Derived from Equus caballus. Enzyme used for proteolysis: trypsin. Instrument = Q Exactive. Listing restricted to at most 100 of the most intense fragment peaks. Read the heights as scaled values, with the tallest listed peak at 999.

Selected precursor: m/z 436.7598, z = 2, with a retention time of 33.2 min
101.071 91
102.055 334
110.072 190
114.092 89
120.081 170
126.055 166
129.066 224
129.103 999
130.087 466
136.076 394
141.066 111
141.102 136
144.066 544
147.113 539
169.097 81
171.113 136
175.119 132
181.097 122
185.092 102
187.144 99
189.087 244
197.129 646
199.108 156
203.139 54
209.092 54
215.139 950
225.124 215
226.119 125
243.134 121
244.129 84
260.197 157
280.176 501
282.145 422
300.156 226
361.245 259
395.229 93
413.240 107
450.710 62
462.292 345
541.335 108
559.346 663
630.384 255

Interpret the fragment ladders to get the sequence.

The uncharged mass of the precursor at m/z 436.7598 (2+) is 871.505 Da.

y-ion ladder, read starting at the C-terminus, from H2O plus a proton (19.018):
y1 147.113: +128.095 = K
y2 260.197: +113.084 = L/I
y3 361.245: +101.048 = T
y4 462.292: +101.047 = T
y5 559.346: +97.054 = P
y6 630.384: +71.038 = A
The gap from the last y ion to the whole peptide (MH+) is 242.13, which corresponds to tentatively E + L/I, or K + N, order unknown

Combined: [242.13 Da]APTTLK. These steps give only the mass of each gap. I and L are not distinguished.

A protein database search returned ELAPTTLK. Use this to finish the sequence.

242.13 = EL (calculated 242.127)
The peptide's calculated mass is 871.501 Da.

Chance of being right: 0.99
Fragment matches:
- 102.06: a(1)
- 129.10: y(1)-H2O
- 130.09: y(1)-NH3
- 141.10: int AP-CO
- 147.11: y(1)
- 169.10: int AP
- 171.11: int PT-CO
- 181.10: int PT-H2O
- 199.11: int PT
- 215.14: a(2)
- 225.12: b(2)-H2O
- 243.13: b(2)
- 260.20: y(2)
- 280.18: y(5)^2
- 282.15: int PTT-H2O
- 300.16: int PTT
- 361.25: y(3)
- 413.24: int PTTL
- 462.29: y(4)
- 541.34: y(5)-H2O
- 559.35: y(5)
- 630.38: y(6)